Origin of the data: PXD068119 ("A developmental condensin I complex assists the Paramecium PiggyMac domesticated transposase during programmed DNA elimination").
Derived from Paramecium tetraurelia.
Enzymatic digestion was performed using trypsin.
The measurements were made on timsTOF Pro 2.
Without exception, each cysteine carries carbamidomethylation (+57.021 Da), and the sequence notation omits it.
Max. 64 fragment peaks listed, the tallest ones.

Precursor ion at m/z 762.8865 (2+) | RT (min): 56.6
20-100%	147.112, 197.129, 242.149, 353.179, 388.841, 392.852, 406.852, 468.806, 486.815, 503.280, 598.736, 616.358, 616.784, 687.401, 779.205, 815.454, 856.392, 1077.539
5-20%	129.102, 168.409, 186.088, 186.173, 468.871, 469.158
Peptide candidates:
- (-17.03)-QLQDNQQALDLQK (99%)
Molecular formula: C64H105N19O24; Calculated monoisotopic mass: 1523.7580 Da; Precursor error: +0.3 ppm; Intensity explained: 51%; Neutral mass: 1523.758 Da
Fragment ions:
mz,ion
687.401,y6
353.179,b3
503.280,y4
147.112,y1
616.358,y5
815.454,y7
197.129,a2
242.149,internal LQ
129.102,y1-H2O